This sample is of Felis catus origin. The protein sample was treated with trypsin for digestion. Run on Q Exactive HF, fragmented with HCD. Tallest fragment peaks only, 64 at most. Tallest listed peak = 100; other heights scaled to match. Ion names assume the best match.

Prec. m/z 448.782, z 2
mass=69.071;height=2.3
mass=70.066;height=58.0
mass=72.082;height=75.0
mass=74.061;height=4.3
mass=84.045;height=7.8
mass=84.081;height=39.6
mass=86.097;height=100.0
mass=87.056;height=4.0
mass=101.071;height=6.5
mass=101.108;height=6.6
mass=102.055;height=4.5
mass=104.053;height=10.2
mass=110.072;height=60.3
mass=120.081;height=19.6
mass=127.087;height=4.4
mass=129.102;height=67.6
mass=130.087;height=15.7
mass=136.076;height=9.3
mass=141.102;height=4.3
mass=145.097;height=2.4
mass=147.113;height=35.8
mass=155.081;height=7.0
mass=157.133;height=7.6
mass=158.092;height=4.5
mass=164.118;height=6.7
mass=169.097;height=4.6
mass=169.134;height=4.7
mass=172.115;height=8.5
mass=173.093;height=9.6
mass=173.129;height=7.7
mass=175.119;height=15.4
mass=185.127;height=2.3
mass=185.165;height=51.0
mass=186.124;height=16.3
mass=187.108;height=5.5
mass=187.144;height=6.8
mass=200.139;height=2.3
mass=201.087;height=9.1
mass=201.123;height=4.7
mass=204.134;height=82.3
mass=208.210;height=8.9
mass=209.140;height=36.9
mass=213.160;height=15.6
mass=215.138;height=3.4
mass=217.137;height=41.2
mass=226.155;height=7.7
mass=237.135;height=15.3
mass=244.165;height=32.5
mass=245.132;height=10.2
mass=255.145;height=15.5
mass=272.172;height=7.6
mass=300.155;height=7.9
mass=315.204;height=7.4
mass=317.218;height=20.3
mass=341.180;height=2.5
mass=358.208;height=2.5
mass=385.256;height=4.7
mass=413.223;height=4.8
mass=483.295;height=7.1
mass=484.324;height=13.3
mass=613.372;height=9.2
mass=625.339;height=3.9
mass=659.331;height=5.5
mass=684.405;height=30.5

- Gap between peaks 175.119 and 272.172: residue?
  The gap equals 97.053 and corresponds to proline (P), which has a residue mass of 97.053.

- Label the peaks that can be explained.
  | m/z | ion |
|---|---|
| 86.097 | imm. L/I |
| 72.082 | imm. V |
| 70.066 | imm. P |
| 185.165 | a2 |
| 684.405 | y6 |
| 213.160 | b2 |
| 255.145 | y2-NH3 |
| 175.119 | y1 |
| 484.324 | y4 |
| 613.372 | y5 |
| 300.155 | internal AEV |
| 84.045 | imm. E-H2O |
| 272.172 | y2 |
| 385.256 | y3 |
| 158.092 | y1-NH3 |
| 102.055 | imm. E |

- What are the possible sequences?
  VLAEVLPR
Confidence: almost certain